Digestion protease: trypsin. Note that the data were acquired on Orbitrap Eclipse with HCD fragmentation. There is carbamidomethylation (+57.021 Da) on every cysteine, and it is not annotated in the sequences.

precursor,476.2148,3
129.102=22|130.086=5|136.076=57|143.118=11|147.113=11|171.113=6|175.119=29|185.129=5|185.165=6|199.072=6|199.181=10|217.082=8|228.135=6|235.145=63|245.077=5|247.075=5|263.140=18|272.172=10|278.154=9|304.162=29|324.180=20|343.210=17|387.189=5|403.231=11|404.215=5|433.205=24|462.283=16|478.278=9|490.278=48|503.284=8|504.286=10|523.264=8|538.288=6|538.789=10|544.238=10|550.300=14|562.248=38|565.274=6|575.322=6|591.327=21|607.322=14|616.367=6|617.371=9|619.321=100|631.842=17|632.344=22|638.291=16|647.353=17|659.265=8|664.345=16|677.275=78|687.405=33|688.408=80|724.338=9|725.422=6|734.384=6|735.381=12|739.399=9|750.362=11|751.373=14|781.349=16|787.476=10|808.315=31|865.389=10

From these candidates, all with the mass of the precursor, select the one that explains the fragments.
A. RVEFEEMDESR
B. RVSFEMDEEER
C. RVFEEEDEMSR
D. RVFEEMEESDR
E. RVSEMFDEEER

Best fit: B
In terms of matched b and y ions, the counts are 1 for A, 11 for B, 1 for C, 1 for D and 8 for E.

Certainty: 99%
Assigned peaks: 175.12 -> y1, 304.16 -> y2, 433.21 -> y3, 562.25 -> y4, 677.28 -> y5, 808.32 -> y6, 343.21 -> b3, 490.28 -> b4, 619.32 -> b5, 750.36 -> b6, 865.39 -> b7, 544.24 -> y4-18, 659.27 -> y5-18, 462.28 -> a4, 591.33 -> a5
Probable co-eluting peptide: YVALVQEK (2+), giving 147.11 -> y1, 263.14 -> b2, 404.22 -> y3, 503.28 -> y4, 616.37 -> y5, 687.41 -> y6